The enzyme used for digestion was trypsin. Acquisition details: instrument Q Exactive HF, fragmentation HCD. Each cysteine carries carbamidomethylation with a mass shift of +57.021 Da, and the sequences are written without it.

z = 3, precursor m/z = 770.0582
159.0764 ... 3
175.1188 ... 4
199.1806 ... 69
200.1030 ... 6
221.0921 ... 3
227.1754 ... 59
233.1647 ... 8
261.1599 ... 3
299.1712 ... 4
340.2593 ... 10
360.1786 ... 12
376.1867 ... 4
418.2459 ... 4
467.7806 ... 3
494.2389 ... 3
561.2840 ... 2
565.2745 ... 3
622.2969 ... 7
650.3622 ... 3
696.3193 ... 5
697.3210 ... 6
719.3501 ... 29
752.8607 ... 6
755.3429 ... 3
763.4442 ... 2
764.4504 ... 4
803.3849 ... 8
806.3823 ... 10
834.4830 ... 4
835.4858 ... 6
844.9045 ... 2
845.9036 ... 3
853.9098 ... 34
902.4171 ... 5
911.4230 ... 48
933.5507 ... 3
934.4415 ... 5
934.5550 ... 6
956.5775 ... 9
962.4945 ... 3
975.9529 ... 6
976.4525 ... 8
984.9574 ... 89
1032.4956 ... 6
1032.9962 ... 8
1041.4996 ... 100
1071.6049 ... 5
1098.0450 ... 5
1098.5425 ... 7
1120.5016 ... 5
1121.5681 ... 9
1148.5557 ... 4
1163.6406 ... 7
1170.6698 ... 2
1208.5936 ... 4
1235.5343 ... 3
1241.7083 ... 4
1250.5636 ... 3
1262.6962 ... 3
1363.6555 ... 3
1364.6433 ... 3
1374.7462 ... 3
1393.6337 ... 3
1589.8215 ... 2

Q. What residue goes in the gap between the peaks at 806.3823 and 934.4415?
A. The distance between the peaks is 128.0592, which fits the residue mass of glutamine (Q), 128.0586.

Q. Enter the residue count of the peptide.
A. 21 residues.

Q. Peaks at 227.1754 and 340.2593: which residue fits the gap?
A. Delta = 113.0839; match: leucine or isoleucine (L/I) (residue mass 113.0841).

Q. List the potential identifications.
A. LIIFDTTLRDGEQSPGASMTR (confident)

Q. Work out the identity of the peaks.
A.
175.1188 y1
494.2389 y4
565.2745 y5
622.2969 y6
719.3501 y7
360.1786 y7^2+
806.3823 y8
934.4415 y9
1120.5016 y11
1235.5343 y12
696.3193 y13^2+
752.8607 y14^2+
803.3849 y15^2+
853.9098 y16^2+
911.4230 y17^2+
984.9574 y18^2+
1041.4996 y19^2+
1098.0450 y20^2+
227.1754 b2
340.2593 b3
1589.8215 b14
844.9045 y16-18^2+
902.4171 y17-18^2+
975.9529 y18-18^2+
976.4525 y18-17^2+
1032.4956 y19-18^2+
199.1806 a2
159.0764 int(AS)
233.1647 int(IF-28)
261.1599 int(IF)
376.1867 int(IFD)
1032.9962 y19-18^2+ M+1
1098.5425 y20^2+ M+1

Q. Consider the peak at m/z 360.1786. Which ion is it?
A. m/z 360.1786, ion y7^2+, the last 7 residues (PGASMTR), charge 2+.

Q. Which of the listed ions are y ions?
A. y1, y4, y5, y6, y7, y8, y9, y11, y12, y13, y14, y15, y16, y17, y18, y19 and y20.

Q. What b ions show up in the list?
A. b2, b3 and b14.

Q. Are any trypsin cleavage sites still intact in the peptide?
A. The enzyme failed to cut after R9, giving a count of 1.